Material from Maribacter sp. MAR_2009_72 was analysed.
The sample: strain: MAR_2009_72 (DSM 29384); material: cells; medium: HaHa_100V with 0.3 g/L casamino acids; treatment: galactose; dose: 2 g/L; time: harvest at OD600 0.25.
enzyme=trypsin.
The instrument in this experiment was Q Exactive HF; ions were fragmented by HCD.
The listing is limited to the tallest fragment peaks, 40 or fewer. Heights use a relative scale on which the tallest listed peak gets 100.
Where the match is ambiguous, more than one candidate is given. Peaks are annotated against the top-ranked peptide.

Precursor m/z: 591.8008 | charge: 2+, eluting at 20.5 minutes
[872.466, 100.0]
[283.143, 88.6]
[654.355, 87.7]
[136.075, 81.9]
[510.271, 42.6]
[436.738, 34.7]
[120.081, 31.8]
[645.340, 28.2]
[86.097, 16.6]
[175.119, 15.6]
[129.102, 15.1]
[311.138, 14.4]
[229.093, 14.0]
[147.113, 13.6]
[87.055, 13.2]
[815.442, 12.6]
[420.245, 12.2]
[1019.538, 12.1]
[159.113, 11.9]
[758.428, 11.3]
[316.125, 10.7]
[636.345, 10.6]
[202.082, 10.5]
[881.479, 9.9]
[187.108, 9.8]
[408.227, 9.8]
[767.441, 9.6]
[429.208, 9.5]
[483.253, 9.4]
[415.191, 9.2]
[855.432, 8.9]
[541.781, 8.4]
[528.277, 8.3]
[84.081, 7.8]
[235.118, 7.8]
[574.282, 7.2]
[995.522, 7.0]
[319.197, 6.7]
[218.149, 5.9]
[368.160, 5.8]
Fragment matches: 84.081 -> imm(K-NH3), 86.097 -> imm(L/I), 87.055 -> imm(N), 120.081 -> imm(F), 136.075 -> imm(Y), 175.119 -> y1, 229.093 -> internal NN, 283.143 -> a2, 311.138 -> b2, 368.160 -> b3, 408.227 -> y7^2, 436.738 -> y8^2, 510.271 -> y9^2, 645.340 -> y5, 758.428 -> y6, 815.442 -> y7, 872.466 -> y8, 1019.538 -> y9
Rank 1: YFGGINNNKR (prob. 0.90)
Mods: none
Formula: C52H79N17O15
Calculated monoisotopic mass: 1181.5942 Da
Matched intensity: 65%
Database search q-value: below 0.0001